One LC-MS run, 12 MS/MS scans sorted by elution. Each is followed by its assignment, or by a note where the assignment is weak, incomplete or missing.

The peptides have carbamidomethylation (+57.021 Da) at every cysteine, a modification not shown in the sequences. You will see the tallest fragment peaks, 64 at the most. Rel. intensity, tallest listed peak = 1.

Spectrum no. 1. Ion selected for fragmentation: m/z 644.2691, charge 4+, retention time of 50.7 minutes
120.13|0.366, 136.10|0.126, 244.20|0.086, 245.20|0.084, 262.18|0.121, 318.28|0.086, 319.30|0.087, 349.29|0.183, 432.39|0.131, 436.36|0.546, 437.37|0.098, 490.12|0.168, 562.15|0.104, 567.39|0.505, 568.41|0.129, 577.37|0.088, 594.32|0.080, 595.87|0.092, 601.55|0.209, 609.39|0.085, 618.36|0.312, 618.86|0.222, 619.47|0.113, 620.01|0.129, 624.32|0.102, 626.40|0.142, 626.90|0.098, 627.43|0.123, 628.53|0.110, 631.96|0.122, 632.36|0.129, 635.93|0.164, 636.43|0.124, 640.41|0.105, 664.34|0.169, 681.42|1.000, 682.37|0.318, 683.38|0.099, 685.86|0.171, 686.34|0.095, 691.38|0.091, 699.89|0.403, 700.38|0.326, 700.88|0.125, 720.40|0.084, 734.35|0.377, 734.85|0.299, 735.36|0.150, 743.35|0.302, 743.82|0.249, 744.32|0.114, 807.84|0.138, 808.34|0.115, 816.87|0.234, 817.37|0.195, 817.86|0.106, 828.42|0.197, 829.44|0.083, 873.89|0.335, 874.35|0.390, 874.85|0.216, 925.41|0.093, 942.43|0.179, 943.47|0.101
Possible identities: none found

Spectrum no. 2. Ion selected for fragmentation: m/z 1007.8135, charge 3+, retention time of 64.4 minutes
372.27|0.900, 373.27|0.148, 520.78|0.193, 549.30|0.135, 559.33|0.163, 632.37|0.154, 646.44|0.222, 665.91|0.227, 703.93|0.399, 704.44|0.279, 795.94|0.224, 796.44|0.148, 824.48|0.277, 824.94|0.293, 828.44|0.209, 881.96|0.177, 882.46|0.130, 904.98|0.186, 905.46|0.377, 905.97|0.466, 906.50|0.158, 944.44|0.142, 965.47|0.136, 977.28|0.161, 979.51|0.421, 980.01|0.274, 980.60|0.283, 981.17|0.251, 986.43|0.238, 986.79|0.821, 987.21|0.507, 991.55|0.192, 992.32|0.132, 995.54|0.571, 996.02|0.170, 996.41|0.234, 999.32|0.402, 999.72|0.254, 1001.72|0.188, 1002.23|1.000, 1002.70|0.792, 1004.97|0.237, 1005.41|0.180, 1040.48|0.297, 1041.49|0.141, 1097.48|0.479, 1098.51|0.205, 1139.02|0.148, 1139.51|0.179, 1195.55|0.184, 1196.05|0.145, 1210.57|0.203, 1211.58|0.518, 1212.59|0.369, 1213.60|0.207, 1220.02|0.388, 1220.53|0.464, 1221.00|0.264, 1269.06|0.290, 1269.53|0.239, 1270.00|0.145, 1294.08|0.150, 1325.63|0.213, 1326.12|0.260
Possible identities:
#1 GRGGPPGQFHDNAN[Deamidated]GGQNGTVQEIM[Oxidation]IPAGK, 0.65
#2 GRGGPPGQFHDNANGGQN[Deamidated]GTVQEIM[Oxidation]IPAGK, 0.10
Positional isomers that this scan does not fully resolve.
Fragment annotation (first sequence):
ion	m/z
y4	372.27
y4 iso1	373.27
y6	632.37
b13++	646.44
b14++	703.93
b17++	824.94
b18++	881.96
b10	991.55
y9	1002.70
b23++	1139.02
b24++	1195.55
b12	1220.53
b25++	1269.06
b26++	1325.63

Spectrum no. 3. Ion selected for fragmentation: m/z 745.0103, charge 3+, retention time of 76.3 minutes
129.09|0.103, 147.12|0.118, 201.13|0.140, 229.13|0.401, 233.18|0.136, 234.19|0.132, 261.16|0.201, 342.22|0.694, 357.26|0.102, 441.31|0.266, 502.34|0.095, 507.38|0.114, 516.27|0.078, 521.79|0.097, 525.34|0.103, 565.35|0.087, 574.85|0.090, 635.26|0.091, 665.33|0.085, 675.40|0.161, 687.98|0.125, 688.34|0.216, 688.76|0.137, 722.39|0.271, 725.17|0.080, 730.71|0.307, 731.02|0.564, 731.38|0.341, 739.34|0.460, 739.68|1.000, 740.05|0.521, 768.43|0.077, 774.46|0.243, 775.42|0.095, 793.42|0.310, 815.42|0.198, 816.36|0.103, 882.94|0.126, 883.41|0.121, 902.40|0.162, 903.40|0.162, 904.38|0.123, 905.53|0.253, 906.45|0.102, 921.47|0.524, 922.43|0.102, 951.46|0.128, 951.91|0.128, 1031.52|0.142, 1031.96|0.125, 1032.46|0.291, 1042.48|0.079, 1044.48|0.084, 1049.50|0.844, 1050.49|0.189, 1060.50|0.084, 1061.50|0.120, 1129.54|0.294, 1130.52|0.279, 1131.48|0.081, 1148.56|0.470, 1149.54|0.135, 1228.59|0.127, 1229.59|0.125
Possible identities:
#1 K[Carbamyl]CHFCQSISHMVASCPLK, 0.65
#2 [Carbamyl]-KCHFCQSISHMVASCPLK, 0.20
Positional isomers that this scan does not fully resolve.
Fragment annotation (first sequence):
ion	m/z
y1-H2O	129.09
y1	147.12
y3	357.26
a3	441.31
y9++	521.79
y10++	565.35
y6	675.40
y17+++	688.34
b11++	730.71
prec-H2O+++	739.34
y7	774.46
y7 iso1	775.42
b13++	815.42
y15++	882.94
y8	905.53
y8 iso1	906.45
y16++	951.46
y17++	1031.52
y9	1042.48
y10	1129.54

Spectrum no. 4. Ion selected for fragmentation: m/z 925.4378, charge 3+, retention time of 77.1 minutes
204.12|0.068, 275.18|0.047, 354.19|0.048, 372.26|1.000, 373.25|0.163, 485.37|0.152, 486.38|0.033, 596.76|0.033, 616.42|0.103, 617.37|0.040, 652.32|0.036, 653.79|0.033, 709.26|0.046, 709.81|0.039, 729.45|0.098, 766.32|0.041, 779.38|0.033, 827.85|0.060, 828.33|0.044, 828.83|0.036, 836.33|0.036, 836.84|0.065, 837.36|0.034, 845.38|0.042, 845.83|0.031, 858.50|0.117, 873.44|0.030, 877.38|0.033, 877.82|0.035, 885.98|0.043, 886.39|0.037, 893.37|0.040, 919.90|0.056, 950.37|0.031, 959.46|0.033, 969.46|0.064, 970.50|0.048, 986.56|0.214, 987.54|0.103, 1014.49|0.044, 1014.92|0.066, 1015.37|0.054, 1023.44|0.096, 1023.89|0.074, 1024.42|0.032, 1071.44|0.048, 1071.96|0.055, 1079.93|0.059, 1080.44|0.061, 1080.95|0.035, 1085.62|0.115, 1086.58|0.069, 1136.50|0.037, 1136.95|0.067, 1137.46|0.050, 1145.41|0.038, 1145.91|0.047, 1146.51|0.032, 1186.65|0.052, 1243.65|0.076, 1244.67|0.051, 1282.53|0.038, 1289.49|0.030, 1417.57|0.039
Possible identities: no peptide assigned

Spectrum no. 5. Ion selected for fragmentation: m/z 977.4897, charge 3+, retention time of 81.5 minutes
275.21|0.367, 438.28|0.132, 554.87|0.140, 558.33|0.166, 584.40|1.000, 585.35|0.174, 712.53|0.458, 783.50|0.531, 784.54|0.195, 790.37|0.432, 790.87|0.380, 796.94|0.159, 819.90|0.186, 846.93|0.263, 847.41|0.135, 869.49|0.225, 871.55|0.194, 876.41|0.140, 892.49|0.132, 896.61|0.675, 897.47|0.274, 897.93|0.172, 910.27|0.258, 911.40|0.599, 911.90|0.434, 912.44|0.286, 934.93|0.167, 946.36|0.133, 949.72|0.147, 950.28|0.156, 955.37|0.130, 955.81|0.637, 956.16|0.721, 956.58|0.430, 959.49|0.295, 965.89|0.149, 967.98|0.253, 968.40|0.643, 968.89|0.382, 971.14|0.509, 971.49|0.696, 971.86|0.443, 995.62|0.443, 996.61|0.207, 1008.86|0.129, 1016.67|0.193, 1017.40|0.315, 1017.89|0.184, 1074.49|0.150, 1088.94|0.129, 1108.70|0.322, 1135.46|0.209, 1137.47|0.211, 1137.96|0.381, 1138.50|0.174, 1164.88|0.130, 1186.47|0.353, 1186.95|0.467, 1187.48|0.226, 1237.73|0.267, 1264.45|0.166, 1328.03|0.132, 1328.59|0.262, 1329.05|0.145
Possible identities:
#1 AMDEM[Oxidation]NGKEIEGEEIEIVLAKPPDKK picked at isotope +1, 0.50
#2 AM[Oxidation]DEMNGKEIEGEEIEIVLAKPPDKK picked at isotope +1, 0.35
Positional isomers that this scan does not fully resolve.
Fragment annotation (first sequence):
ion	m/z
y2	275.21
y10++	554.87
y5	584.40
y5 iso1	585.35
y6	712.53
y7	783.50
y7 iso1	784.54
b14++	790.37
b15++	846.93
y23+++	871.55
b8-NH3	876.41
y8	896.61
y8 iso1	897.47
y16++	897.93
b16++	911.40
b17++	968.40
prec-H2O+++	971.49
y9	995.62
y9 iso1	996.61
b18++	1017.40
y10	1108.70
b10	1135.46
y11	1237.73
b11	1264.45
b24++	1328.59

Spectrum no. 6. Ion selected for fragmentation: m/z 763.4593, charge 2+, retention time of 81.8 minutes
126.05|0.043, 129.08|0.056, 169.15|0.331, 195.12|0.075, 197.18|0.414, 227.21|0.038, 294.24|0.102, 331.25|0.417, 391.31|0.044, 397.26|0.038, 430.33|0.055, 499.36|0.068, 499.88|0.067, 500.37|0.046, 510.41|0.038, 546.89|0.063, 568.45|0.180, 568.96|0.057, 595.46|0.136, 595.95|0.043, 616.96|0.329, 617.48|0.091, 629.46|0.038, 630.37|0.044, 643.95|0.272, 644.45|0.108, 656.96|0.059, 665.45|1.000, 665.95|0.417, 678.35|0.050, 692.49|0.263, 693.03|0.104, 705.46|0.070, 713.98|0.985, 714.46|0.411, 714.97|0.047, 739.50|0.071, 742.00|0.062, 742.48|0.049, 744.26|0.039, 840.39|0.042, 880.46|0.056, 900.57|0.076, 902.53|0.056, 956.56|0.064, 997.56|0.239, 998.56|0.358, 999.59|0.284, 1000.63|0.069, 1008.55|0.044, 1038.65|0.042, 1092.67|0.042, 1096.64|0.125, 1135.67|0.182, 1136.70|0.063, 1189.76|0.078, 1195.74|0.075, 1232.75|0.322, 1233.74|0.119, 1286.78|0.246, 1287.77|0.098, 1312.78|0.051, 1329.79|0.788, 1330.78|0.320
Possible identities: unassigned

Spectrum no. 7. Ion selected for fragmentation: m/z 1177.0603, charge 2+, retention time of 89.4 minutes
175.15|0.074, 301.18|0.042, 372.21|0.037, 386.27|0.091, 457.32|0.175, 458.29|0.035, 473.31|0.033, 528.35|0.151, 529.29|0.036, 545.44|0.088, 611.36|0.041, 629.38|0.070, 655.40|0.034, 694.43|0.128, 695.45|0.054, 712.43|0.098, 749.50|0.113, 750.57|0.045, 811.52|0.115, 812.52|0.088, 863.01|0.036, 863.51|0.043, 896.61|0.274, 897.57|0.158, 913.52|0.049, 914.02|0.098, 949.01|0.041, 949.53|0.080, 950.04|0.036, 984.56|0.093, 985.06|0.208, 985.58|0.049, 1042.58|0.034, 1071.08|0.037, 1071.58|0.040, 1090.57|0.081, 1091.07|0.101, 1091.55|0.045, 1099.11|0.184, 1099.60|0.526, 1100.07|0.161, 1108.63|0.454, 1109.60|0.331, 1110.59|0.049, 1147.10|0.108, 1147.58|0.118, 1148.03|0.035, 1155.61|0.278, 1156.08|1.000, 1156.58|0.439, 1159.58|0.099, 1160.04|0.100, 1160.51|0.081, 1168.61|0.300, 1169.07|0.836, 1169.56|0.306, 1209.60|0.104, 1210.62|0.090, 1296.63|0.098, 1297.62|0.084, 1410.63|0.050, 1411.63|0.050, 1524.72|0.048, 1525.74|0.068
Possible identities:
#1 [Carbamyl]-IGGDAATTVNNSTPDFGFGGQKR, 0.85
Fragment annotation:
ion	m/z
y1	175.15
b4	386.27
b5	457.32
b5 iso1	458.29
b6	528.35
b6 iso1	529.29
y5	545.44
b7-H2O	611.36
b7	629.38
b8-H2O	712.43
y7	749.50
y7 iso1	750.57
b9-H2O	811.52
y16++	863.01
y8	896.61
y8 iso1	897.57
y17++	913.52
y18++	949.01
y19++	984.56
y22++	1099.11
y10	1108.63
y10 iso1	1109.60
y11	1209.60
y11 iso1	1210.62
y12	1296.63
y12 iso1	1297.62
y13	1410.63
y13 iso1	1411.63
y14	1524.72

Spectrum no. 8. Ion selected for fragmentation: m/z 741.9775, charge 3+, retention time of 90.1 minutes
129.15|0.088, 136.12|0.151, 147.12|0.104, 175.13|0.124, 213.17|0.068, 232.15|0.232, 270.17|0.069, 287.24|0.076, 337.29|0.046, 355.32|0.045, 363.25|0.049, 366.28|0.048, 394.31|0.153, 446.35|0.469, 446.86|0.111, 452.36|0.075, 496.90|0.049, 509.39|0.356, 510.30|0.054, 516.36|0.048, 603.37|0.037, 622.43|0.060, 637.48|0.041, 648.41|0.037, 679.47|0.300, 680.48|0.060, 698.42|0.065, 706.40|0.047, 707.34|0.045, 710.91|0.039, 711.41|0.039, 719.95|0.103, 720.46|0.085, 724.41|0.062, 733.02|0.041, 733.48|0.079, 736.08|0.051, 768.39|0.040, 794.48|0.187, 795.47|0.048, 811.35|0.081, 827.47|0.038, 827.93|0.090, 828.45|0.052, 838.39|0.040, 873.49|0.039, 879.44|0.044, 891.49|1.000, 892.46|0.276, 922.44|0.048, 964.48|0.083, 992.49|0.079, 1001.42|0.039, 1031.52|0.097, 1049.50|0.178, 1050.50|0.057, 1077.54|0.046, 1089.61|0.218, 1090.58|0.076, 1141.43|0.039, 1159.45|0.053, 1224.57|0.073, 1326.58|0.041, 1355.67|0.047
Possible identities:
#1 [Carbamyl]-MGMGNNYSGGYGTPDGLGGYGR, 0.80
Fragment annotation:
ion	m/z
immonium Y	136.12
a1	147.12
b1 or y1	175.13
b2 or y2	232.15
b3	363.25
y9++	446.35
y4	452.36
y10++	496.90
y5	509.39
y5 iso1	510.30
y6	622.43
b6	648.41
y7	679.47
y7 iso1	680.48
y15-H2O++	698.42
y8	794.48
y8 iso1	795.47
b7	811.35
y9-H2O	873.49
y9	891.49
y9 iso1	892.46
y19-H2O++	922.44
y10	992.49
y11-H2O	1031.52
y11	1049.50
y11 iso1	1050.50
y14	1326.58

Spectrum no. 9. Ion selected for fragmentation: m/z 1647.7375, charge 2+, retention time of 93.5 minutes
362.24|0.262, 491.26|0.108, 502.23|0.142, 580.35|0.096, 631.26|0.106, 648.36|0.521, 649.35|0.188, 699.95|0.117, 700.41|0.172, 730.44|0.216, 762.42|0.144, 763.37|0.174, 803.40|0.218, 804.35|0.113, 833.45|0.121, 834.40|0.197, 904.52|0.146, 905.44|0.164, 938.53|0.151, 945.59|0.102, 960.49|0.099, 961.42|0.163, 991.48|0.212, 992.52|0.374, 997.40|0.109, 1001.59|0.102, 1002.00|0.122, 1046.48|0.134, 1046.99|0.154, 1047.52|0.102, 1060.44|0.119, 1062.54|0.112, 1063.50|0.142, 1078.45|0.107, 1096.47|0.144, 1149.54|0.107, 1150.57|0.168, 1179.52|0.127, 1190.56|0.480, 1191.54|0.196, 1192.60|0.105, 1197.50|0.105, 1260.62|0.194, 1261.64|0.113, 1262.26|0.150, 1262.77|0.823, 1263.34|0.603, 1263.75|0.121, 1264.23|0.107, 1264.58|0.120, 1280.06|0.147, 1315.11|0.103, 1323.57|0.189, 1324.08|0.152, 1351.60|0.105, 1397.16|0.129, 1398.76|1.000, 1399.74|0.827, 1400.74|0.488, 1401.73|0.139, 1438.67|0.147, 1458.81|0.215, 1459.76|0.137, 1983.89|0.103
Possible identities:
#1 GSDELFSTCVTNGPFIMSSNSASAAN[Deamidated]GNDSKK, 0.95
Fragment annotation:
ion	m/z
y3	362.24
b5	502.23
b6-H2O	631.26
y6	648.36
y7	763.37
y8	834.40
y9	905.44
y10	992.52
b9	997.40
y11-NH3	1046.48
y11	1063.50
b10-H2O	1078.45
b10	1096.47
y23++	1149.54
y12	1150.57
b11-H2O	1179.52
b11	1197.50
y13	1264.58
y25++	1280.06
y26++	1323.57
y14 or b13-NH3	1351.60
y27++	1397.16
y15	1438.67
y20	1983.89

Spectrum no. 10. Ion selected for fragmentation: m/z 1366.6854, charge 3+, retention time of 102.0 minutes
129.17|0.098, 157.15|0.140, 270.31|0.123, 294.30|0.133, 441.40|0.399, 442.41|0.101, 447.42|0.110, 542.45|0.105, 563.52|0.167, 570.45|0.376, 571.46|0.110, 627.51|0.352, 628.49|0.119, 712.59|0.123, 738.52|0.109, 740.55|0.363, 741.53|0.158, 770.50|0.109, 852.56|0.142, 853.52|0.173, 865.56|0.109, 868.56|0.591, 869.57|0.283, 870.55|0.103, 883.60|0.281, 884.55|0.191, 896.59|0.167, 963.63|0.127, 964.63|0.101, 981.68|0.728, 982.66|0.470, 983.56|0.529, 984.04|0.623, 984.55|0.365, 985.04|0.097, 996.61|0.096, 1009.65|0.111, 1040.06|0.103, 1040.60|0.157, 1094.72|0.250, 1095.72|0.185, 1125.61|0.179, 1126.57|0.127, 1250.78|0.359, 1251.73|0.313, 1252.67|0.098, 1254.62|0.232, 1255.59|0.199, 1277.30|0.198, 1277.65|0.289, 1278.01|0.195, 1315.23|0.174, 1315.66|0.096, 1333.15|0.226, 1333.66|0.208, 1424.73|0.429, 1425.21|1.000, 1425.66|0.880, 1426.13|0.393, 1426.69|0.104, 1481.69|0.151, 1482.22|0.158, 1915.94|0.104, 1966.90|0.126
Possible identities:
#1 [Carbamyl]-IIPTLEEGLQLPSPTATSQLPLESDAVECLNYQHYK, 0.40
Fragment annotation:
ion	m/z
a1 or y1-H2O	129.17
b1	157.15
b2	270.31
y3	447.42
y8++ or b5-H2O	563.52
y5	738.52
y12++	770.50
y6	852.56
a8	868.56
b8	896.59
y16++	983.56
b9	1009.65
y17++	1040.06
y8	1125.61
y8 iso1	1126.57
b11	1250.78
b11 iso1	1251.73
y9	1254.62
y9 iso1	1255.59
y34+++	1277.30
y11	1424.73
y26++	1481.69

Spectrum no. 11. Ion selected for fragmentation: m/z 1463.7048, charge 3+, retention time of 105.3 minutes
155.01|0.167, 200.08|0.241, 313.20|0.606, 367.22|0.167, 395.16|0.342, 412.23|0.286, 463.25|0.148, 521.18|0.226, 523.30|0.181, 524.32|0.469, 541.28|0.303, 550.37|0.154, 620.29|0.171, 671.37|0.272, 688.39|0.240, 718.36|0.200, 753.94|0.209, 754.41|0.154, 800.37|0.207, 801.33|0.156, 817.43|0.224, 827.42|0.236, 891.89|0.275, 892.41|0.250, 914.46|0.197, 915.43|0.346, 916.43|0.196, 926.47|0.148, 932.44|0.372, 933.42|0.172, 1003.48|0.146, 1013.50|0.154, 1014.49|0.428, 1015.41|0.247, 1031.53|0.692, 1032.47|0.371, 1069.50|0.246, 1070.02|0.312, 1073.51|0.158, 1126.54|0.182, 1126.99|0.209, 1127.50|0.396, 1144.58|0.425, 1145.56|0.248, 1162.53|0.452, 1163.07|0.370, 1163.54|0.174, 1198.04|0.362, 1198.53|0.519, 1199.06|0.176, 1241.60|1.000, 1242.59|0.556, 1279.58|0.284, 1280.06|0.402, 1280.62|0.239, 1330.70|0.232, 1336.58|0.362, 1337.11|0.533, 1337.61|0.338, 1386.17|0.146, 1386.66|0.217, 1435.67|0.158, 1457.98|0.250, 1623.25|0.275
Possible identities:
#1 QALVEFEDVLGACNAVNYAADNQIYIAGHPAFVNYSTSQK picked at isotope +1, 0.70
#2 QALVEFEDVLGACNAVN[Deamidated]YAADNQIYIAGHPAFVNYSTSQK, 0.10
#3 QALVEFEDVLGACN[Deamidated]AVNYAADNQIYIAGHPAFVNYSTSQK, 0.05
Fragment annotation (first sequence):
ion	m/z
b2	200.08
b3	313.20
b4	412.23
y4	463.25
b5-H2O	523.30
b5-NH3	524.32
b5	541.28
y5	550.37
b6-NH3	671.37
b6	688.39
y13++	718.36
y14++	753.94
b7-NH3	800.37
b7	817.43
y7	827.42
y16++	892.41
b8-H2O	914.46
b8-NH3	915.43
b8-NH3 iso1	916.43
y8	926.47
b8	932.44
b8 iso1	933.42
a9	1003.48
b9-H2O	1013.50
b9-NH3	1014.49
b9-NH3 iso1	1015.41
b9	1031.53
b9 iso1	1032.47
y19++	1070.02
y9	1073.51
y20++	1126.99
y10 or b10	1144.58
y21++	1162.53
y22++	1198.53
y11	1241.60
y11 iso1	1242.59
y23++	1280.06
y24++	1337.11
y25++	1386.66
y13	1435.67
y30++ or b30++	1623.25

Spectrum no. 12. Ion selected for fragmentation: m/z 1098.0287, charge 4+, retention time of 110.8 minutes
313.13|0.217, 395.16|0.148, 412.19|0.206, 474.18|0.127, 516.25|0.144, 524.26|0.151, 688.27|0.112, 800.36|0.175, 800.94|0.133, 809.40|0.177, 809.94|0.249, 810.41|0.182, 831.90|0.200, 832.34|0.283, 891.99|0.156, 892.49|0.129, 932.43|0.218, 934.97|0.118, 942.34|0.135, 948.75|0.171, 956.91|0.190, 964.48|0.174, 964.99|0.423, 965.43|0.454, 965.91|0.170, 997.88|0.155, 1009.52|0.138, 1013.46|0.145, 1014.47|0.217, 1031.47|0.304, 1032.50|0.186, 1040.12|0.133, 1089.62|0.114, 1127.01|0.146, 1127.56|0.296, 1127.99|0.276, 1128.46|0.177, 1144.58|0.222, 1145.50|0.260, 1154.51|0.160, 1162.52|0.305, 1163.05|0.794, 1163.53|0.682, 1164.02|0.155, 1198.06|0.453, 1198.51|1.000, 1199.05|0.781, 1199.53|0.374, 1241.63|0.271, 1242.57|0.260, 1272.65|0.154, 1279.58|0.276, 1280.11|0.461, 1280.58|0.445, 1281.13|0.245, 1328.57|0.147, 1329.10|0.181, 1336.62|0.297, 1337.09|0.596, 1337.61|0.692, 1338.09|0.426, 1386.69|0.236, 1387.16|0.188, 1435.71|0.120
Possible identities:
#1 QALVEFEDVLGACNAVNYAADNQIYIAGHPAFVNYSTSQK picked at isotope +1, 0.50
#2 QALVEFEDVLGACNAVN[Deamidated]YAADNQIYIAGHPAFVNYSTSQK, 0.15
#3 QALVEFEDVLGACNAVNYAADN[Deamidated]QIYIAGHPAFVNYSTSQK, 0.10
#4 QALVEFEDVLGACN[Deamidated]AVNYAADNQIYIAGHPAFVNYSTSQK, 0.10
Fragment annotation (first sequence):
ion	m/z
b3	313.13
b4-NH3	395.16
b4	412.19
b5-NH3	524.26
b6	688.27
b7-NH3	800.36
y7-H2O or b15++	809.40
y7-NH3 or y15++	810.41
b8	932.43
b9-H2O	1013.46
b9-NH3	1014.47
b9	1031.47
b9 iso1	1032.50
y20++	1127.01
y10 or b10	1144.58
y21++	1163.05
y22++	1198.51
y11	1241.63
y11 iso1	1242.57
b12	1272.65
y23++	1280.11
y24++	1337.09
y13	1435.71

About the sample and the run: The sample originates from Homo sapiens. The digesting enzyme was trypsin. MS/MS on Orbitrap Fusion Lumos, fragmentation by HCD. The fragment scans are low resolution (about ±0.5 m/z).